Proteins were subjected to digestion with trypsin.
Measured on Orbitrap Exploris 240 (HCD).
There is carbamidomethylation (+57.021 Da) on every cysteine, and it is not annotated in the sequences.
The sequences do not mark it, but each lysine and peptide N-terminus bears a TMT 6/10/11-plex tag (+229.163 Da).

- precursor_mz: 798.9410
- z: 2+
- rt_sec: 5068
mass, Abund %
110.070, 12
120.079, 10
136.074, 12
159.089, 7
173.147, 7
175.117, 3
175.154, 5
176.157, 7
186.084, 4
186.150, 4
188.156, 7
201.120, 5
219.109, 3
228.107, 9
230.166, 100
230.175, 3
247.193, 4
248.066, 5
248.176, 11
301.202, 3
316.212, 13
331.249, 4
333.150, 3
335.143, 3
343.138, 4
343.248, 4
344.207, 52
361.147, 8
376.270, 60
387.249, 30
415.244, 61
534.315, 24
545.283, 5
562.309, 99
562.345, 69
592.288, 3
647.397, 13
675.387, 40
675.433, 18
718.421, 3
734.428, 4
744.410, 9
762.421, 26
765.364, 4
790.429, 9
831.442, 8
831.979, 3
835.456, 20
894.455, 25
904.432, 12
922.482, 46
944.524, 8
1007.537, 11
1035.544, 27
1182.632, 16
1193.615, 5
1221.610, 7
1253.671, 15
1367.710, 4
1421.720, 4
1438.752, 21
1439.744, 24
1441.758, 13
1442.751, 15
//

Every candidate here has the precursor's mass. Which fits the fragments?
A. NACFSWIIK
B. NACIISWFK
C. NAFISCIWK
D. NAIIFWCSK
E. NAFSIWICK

NAFISCIWK, option C. Ion types: b and y; matched: 6 for A, 6 for B, 11 for C, 6 for D and 9 for E.

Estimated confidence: firm, 99%
Assigned peaks: 120.079 -> imm. F; 159.089 -> imm. W; 201.120 -> IS internal; 219.109 -> AF internal; 230.166 -> cleaved tag; 248.066 -> SC internal; 316.212 -> a1; 343.138 -> ISC-18 internal; 344.207 -> b1; 361.147 -> ISC internal; 376.270 -> y1; 387.249 -> a2; 415.244 -> b2; 534.315 -> a3; 545.283 -> b3-17; 562.309 -> b3; 562.345 -> y2; 647.397 -> a4; 675.387 -> b4; 675.433 -> y3; 734.428 -> a5; 744.410 -> b5-18; 762.421 -> b5; 790.429 -> precursor-17^2; 835.456 -> y4; 904.432 -> b6-18; 922.482 -> y5; 1182.632 -> y7; 1193.615 -> a8; 1221.610 -> b8; 1253.671 -> y8